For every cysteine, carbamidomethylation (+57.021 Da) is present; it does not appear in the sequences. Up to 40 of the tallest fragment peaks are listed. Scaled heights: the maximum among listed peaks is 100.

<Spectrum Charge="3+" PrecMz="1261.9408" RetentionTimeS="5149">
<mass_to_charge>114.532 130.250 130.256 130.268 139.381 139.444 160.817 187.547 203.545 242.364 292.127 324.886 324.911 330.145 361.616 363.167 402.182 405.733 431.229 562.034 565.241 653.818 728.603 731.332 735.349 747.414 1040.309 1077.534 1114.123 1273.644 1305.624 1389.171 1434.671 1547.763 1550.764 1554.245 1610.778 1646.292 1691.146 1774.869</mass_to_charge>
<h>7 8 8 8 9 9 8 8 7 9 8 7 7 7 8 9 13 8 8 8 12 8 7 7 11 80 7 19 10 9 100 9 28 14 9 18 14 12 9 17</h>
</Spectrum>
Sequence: YGAAMALGICCAGTGNKEAINLLEPMTNDPVNYVR (good, 90%)
Modifications: only the fixed ones
Elemental formula: C161H259N45O52S4
Calculated monoisotopic mass: 3782.7889 Da
Cleavages seen: 10 of 34
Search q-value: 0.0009
Protein match: 26S proteasome non-ATPase regulatory subunit 1 (PSMD1, Q99460)
Protein positions: 650-684
Species: Homo sapiens
Order not shown by the fragments: Y1-A3, M5-A6, L7-G8, I9-I20, N21-L22, P25-M26, T27-D29, P30-R35
Fragment annotation: 292.127: b3; 330.145: internal PMT; 363.167: b4; 565.241: b6; 735.349: b8; 747.414: y6; 1077.534: y9; 1305.624: y11; 1434.671: y12; 1547.763: y13; 1774.869: y15

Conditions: The sample derives from Homo sapiens. Sample details: strain: U2OS; material: cells; genotype: overexpression of TMEM55B-GFP; extract: GFP immunoprecipitation, gel bands. Protein cleavage by trypsin. Instrument = Orbitrap Fusion Lumos; fragmentation = HCD.